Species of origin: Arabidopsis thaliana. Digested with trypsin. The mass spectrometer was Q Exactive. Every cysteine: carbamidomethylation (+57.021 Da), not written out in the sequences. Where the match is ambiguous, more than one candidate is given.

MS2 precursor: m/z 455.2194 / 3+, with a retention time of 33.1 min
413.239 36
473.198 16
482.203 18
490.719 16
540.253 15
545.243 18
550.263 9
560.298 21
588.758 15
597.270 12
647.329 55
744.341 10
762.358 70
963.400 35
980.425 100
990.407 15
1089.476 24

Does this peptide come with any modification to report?
Yes. Modification(s): dioxidation on W5.

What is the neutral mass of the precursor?
Neutral mass: 1362.636 Da; formula: (m/z − 1.00728) × 3.

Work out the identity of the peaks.
y7-NH3++ (482.203), y7++ (490.719), y8++ (540.253), y4 (560.298), y9-NH3++ (588.758), y9++ (597.270), y5 (647.329), y6-H2O (744.341), y6 (762.358), y7-NH3 (963.400), y7 (980.425)

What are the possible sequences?
GLNVW[Dioxidation]DSFTHR
Chance of being right: 0.90